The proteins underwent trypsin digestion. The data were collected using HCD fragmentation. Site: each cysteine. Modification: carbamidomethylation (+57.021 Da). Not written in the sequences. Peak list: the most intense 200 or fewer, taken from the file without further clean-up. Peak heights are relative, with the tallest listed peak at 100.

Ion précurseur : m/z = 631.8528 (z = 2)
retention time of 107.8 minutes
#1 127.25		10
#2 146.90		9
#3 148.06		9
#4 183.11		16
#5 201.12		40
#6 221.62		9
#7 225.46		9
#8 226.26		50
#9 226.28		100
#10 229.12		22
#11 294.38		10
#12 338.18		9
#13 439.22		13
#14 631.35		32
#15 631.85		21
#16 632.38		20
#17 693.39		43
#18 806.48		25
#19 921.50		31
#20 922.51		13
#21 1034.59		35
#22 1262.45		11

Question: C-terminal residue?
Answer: Residue: arginine (R).

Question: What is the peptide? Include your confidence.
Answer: EVLDILELYR [99%]

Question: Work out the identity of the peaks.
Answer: 338.18 -> y2; 693.39 -> y5; 806.48 -> y6; 921.50 -> y7; 1034.59 -> y8; 229.12 -> b2; 439.22 -> b4-H2O; 201.12 -> a2; 631.85 -> precursor++; 922.51 -> y7 isotope

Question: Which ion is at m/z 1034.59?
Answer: m/z 1034.59 is labelled y8, which refers to the last 8 residues (LDILELYR), charge 1+.

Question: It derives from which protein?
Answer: proline--tRNA ligase (CHLRE_10g429100v5, A0A2K3D9Q8, Chlamydomonas reinhardtii), residues 230 to 239.

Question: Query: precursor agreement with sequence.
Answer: Against the calculated m/z of 631.8532, the error is -0.6 ppm.

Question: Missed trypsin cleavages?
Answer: No missed sites.